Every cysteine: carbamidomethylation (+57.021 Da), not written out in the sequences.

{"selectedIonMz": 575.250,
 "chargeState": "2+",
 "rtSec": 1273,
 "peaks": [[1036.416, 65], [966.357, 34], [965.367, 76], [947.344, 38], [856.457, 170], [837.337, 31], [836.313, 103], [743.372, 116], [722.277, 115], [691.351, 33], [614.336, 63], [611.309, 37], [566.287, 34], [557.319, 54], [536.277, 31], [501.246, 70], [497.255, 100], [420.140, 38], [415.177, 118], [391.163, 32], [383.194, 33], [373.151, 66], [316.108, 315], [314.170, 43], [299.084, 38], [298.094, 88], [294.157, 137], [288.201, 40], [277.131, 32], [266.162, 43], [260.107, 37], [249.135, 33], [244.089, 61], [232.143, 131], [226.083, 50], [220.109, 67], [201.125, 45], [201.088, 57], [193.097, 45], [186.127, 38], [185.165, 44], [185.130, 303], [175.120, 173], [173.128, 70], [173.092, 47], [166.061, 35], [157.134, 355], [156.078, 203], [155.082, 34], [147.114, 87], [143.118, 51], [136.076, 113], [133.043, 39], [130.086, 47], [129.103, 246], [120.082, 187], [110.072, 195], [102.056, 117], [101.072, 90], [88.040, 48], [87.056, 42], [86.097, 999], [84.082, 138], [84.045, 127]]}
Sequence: LAENFCVCH, probability 0.99
Molecular formula: C48H72N14O15S2
Calculated mass: 1148.4743 Da
Intensity explained: 57%
Bond coverage: 7 of 8
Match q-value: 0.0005
Organism: Homo sapiens
Neutral mass: 1148.485 Da
Annotation: 156.078: y1; 316.108: y2; 415.177: y3; 722.277: y5; 836.313: y6; 965.367: y7; 1036.416: y8; 185.130: b2; 314.170: b3; 947.344: y7-H2O; 157.134: a2; 173.092: AE-CO internal; 201.088: AE internal; 260.107: CV internal; 373.151: ENF-H2O internal; 391.163: ENF internal; 420.140: CVC internal; 84.045: immonium E-H2O; 86.097: immonium L/I; 87.056: immonium N; 102.056: immonium E; 110.072: immonium H; 120.082: immonium F; 133.043: immonium C(cam)

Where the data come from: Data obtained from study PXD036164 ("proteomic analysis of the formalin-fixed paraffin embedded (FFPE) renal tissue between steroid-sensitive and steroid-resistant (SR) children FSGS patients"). The analysed material came from Homo sapiens. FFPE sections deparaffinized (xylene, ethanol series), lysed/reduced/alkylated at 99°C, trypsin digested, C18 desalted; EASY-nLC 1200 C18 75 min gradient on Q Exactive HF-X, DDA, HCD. Recorded for this sample: material: kidney biopsy, formalin-fixed paraffin-embedded; clinical group: focal segmental glomerulosclerosis (children). Enzyme used for proteolysis: trypsin. Fragmentation by HCD.